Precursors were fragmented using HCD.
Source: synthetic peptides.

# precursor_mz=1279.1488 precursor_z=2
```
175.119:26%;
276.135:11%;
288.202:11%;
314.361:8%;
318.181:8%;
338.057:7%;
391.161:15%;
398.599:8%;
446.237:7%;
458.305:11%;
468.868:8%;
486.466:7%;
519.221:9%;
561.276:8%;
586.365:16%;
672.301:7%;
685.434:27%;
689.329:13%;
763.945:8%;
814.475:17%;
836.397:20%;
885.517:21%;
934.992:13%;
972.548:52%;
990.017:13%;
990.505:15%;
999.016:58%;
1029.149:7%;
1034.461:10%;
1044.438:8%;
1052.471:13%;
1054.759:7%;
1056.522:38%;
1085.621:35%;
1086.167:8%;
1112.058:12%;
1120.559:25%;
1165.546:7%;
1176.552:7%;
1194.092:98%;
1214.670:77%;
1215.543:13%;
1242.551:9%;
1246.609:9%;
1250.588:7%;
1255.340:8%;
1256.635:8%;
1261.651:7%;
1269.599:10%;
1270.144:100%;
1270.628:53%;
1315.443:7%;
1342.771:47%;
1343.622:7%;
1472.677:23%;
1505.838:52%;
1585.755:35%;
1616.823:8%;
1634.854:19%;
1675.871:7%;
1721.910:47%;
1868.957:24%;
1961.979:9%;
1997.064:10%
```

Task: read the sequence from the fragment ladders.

With a charge of 2+, the precursor at m/z 1279.1488 amounts to 2556.283 Da as a neutral molecule.

y fragments, read from the C-terminus, starting with one water and one proton (19.018):
y1 175.119: +156.101 = R
y2 288.202: +113.083 = L/I
y4 458.305: +170.103 = a gap (could be A + V, or G + L/I, in either order)
y5 586.365: +128.060 = Q
y6 685.434: +99.069 = V
y7 814.475: +129.041 = E
y8 885.517: +71.042 = A
y9 972.548: +87.031 = S
y10 1085.621: +113.073 = L/I
y11 1214.670: +129.049 = E
y12 1342.771: +128.101 = K
y13 1505.838: +163.067 = Y
y15 1721.910: +216.072 = a gap (could be D + T, or E + S, in either order)
Remainder from the last y ion to MH+: 835.38 = an open gap

In the b series, reading runs from the N-terminus and begins at a proton (1.007):
b ion 318.181: +317.174 = an open gap
b ion 446.237: +128.056 = Q
b ion 561.276: +115.039 = D
b ion 689.329: +128.053 = Q
b ion 836.397: +147.068 = F
b ion 1052.471: +216.074 = a gap (could be D + T, or E + S, in either order)
b ion 1215.543: +163.072 = Y
b ion 1343.622: +128.079 = K
b ion 1472.677: +129.055 = E
b ion 1585.755: +113.078 = L/I

Partial sequence: [317.174]QDQF[216.074]YKELSAEVQ[170.103]LR. Mass does not tell L from I, so L stands for either.

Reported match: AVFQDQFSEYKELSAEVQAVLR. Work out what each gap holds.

- AVF: calculated 317.174, observed 317.174
- SE: calculated 216.075, observed 216.074
- AV: calculated 170.106, observed 170.103
Its calculated mass is 2556.286 Da, and the precursor gives 2556.283.

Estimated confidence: 0.99
Assignments: 175.119 y1, 276.135 internal FQ, 288.202 y2, 318.181 b3, 391.161 internal FQD, 446.237 b4, 458.305 y4, 519.221 internal FQDQ, 561.276 b5, 586.365 y5, 672.301 b6-NH3, 685.434 y6, 689.329 b6, 814.475 y7, 836.397 b7, 885.517 y8, 934.992 y16++, 972.548 y9, 990.017 y17-H2O++, 990.505 y17-NH3++, 999.016 y17++, 1034.461 b9-H2O, 1052.471 b9, 1056.522 y18++, 1085.621 y10, 1112.058 y19-NH3++, 1120.559 y19++, 1194.092 y20++, 1214.670 y11, 1215.543 b10, 1270.144 precursor-H2O++, 1270.628 precursor-NH3++, 1342.771 y12, 1343.622 b11, 1472.677 b12, 1505.838 y13, 1585.755 b13, 1634.854 y14, 1721.910 y15, 1868.957 y16, 1997.064 y17